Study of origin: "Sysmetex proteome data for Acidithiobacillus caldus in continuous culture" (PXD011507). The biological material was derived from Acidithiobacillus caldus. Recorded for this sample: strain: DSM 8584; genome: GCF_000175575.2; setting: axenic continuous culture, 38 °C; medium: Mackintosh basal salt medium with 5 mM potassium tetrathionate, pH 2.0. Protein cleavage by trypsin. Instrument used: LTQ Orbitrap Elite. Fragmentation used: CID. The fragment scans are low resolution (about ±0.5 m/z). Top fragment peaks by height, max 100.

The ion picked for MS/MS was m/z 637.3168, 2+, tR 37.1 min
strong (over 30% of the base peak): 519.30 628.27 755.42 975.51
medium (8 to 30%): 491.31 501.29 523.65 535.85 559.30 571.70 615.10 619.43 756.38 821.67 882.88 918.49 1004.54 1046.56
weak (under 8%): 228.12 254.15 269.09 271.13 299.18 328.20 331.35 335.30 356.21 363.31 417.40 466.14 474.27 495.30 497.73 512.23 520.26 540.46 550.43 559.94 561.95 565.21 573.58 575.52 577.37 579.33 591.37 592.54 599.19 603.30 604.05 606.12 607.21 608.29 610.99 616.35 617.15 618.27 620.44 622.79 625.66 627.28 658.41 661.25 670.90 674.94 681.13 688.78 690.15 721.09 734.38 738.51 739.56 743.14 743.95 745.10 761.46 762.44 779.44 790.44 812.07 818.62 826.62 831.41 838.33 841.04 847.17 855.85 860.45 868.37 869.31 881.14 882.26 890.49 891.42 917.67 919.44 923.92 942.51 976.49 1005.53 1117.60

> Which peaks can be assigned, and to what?
495.30 is y4; 658.41 is y5; 755.42 is y6; 918.49 is y7; 975.51 is y8; 1046.56 is y9; 523.65 is y9(2+); 1117.60 is y10; 559.30 is y10(2+); 228.12 is b3; 299.18 is b4; 356.21 is b5; 519.30 is b6; 616.35 is b7; 779.44 is b8; 942.51 is b9; 501.29 is b6-H2O; 761.46 is b8-H2O; 328.20 is a5; 491.31 is a6; 628.27 is p-H2O(2+); 520.26 is b6 M+1; 756.38 is y6 M+1; 919.44 is y7 M+1; 976.49 is y8 M+1

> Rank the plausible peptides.
GVAAGYPYYNAK
ID confidence: firm, 99%

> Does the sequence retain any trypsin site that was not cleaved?
No, none.

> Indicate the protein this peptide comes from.
SoxAX cytochrome complex subunit A (BAE27_09495, A0A1E7YLZ3), residues 114 to 125.